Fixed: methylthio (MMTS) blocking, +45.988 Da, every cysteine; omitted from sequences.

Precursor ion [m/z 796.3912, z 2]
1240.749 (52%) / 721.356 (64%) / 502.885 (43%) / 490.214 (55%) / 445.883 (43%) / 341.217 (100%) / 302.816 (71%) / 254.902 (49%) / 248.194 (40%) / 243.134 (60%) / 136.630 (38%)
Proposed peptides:
#1 IEEFLEEVLCPPK (0.90)
Mods: only the fixed ones
Theoretical neutral mass: 1590.7674 Da
Backbone bonds with an ion: 3 of 12
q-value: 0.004
Protein's organism: Homo sapiens
Order not fixed by the main ion series: I1-E2, E3-L9, P11-K13
Fragment annotation:
- 243.134: b(2)+
- 341.217: y(3)+
- 490.214: y(4)+

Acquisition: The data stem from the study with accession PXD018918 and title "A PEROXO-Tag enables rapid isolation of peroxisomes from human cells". In terms of species, the sample is from Homo sapiens. The sample: strain: HEK293T; material: whole-cell lysate; extract: none (whole-cell digest); pool: Control-PEROXO and HA-PEROXO cells combined, high pH fractionated. Digest: trypsin. Data were collected on Q Exactive HF-X.